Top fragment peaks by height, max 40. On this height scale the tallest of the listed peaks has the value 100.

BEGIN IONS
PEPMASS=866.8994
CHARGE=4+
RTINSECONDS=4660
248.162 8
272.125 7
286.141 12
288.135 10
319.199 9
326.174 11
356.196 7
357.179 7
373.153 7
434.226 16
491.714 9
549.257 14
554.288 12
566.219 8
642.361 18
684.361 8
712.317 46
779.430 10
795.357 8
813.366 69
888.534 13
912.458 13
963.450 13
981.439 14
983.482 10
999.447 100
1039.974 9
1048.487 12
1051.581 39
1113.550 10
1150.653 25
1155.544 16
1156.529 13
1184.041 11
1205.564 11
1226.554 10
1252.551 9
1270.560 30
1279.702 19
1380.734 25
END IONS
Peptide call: AVDAETAEK(lac)AFKQYANDNGVDGVWTYDDATK 0.25 / AVDAETAEKAFK(lac)QYANDNGVDGVWTYDDATK 0.05
Localization is not certain.
Marked peaks under the best match:
ion	m/z
y8	999.447
y7	813.366
y6	712.317
y11	1270.560
y4	434.226
y10	1155.544
y5	549.257
y8-H2O	981.439
b19++	1048.487
b3	286.141
b22++	1184.041
b11	1205.564
WT internal	288.135
y3	319.199
b19-NH3++	1039.974
y8-NH3++	491.714
y11-H2O	1252.551
y2	248.162
y7-H2O	795.357
GVD internal	272.125
b4	357.179

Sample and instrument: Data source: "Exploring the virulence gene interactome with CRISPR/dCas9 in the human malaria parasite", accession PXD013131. The sample was sourced from Plasmodium falciparum 3D7. Sample details: strain: 3D7. Protein digestion was performed with trypsin. Run on Q Exactive HF-X, fragmented with HCD.